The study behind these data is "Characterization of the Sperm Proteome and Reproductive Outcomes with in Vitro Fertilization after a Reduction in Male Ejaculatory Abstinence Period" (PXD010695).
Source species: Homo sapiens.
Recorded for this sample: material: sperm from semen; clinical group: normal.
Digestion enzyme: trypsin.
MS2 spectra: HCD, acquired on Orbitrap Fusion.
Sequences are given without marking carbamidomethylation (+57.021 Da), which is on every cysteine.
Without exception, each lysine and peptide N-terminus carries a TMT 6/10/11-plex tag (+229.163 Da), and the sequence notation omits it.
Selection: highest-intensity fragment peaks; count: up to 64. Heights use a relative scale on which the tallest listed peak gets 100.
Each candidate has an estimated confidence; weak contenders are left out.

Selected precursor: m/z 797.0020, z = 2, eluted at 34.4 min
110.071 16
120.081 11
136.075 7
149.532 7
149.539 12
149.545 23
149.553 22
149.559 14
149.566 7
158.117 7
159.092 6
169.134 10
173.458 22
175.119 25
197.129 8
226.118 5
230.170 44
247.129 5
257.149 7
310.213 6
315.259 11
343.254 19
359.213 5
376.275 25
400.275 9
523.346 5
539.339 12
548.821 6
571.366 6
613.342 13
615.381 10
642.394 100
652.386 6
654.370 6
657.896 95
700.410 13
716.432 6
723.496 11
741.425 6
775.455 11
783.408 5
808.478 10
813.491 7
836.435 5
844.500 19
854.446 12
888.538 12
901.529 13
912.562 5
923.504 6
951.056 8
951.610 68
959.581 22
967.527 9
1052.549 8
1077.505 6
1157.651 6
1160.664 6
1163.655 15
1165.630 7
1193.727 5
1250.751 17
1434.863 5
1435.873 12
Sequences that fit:
1. LGPLLLDPSLAVR (0.90)
Molecular formula: C71[13C]4H130N17[15N]O19
Calculated monoisotopic mass: 1591.9864 Da
Mass error: +1.9 ppm
Protein's organism: Homo sapiens
Observed mass: 1591.989 Da
Residues whose order the peaks leave open: P3-L5, L6-D7, P8-V12
Marked peaks: 175.119 y1, 230.170 intact tag, 315.259 a1, 343.254 b1, 400.275 b2, 642.394 y6, 723.496 b5, 951.610 b7, 1193.727 y11, 1250.751 y12